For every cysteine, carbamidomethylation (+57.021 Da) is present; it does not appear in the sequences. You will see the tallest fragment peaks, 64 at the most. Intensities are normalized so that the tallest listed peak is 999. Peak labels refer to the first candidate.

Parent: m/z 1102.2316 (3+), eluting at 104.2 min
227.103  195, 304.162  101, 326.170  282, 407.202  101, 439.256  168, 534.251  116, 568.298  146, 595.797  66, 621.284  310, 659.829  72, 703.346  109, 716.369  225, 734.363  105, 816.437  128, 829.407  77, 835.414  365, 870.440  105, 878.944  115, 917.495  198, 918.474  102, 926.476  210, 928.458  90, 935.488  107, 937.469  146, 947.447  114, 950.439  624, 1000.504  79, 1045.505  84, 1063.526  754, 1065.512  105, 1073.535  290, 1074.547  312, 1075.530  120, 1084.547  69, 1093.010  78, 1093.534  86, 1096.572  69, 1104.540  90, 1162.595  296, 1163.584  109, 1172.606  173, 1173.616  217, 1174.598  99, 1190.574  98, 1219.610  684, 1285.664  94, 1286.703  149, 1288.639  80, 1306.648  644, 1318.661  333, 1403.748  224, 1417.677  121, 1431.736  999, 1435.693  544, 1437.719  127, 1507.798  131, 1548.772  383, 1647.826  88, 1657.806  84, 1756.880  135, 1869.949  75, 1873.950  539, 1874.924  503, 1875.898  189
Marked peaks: y2 304.162 | y4 534.251 | y5 621.284 | y6 734.363 | y7 835.414 | y8 950.439 | y9 1063.526 | y10 1162.595 | y11 1219.610 | y12 1306.648 | y13 1435.693 | y14 1548.772 | y15 1647.826 | y17 1873.950 | y17^2 937.469 | b3 407.202 | b6 703.346 | b7 816.437 | b8 917.495 | b10 1190.574 | b10^2 595.797 | b11 1318.661 | b11^2 659.829 | b12 1431.736 | b12^2 716.369 | b14 1657.806 | b14^2 829.407 | b15 1756.880 | b15^2 878.944 | b16 1869.949 | b16^2 935.488 | y9-18 1045.505 | y12-18 1288.639 | y13-18 1417.677 | y17-18^2 928.458 | b10-18 1172.606 | b15-17^2 870.440 | b16-18^2 926.476 | prec-17^3 1096.572 | internal-PE 227.103 | internal-PEV 326.170 | internal-LPEV 439.256 | internal-PEVLE 568.298 | b10-18+i 1173.616
Possible sequences:
* SYRPAQLTWSQLPEVLESGVLDTLSTEER (99%)
Modified residues: none
Bonds covered: 20 of 28
Organism: Mus musculus
Order taken from the database: S1-R3, P4-Q6, W9-S10, P13-E14, T26-E27, E28-R29

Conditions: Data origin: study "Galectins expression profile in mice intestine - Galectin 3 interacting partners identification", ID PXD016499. Source organism: Mus musculus. Enzyme: trypsin. Dissociation method: HCD.